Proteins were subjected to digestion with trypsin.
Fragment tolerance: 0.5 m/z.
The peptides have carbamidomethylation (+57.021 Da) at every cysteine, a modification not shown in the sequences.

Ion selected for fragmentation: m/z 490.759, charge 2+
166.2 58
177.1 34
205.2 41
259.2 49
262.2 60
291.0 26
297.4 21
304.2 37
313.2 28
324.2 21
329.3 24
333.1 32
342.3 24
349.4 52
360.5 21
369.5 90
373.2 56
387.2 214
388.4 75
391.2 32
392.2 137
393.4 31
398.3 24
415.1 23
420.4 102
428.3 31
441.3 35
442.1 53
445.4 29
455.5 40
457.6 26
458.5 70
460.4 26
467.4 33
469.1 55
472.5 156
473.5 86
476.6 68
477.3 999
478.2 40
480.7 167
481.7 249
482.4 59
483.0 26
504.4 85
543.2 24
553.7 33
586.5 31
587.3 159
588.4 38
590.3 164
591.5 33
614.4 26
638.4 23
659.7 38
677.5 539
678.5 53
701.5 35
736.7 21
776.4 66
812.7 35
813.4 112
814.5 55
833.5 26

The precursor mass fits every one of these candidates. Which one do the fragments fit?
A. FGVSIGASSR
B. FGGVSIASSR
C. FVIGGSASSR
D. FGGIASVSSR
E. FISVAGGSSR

Option A.

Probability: 90%
Matched peaks: 262.2 is y2 | 349.4 is y3 | 420.4 is y4 | 477.3 is y5 | 590.3 is y6 | 677.5 is y7 | 776.4 is y8 | 833.5 is y9 | 205.2 is b2 | 304.2 is b3 | 391.2 is b4 | 504.4 is b5 | 373.2 is b4-H2O | 543.2 is b6-H2O | 614.4 is b7-H2O | 701.5 is b8-H2O | 177.1 is a2 | 481.7 is prec-H2O(2+) | 478.2 is y5 13C | 678.5 is y7 13C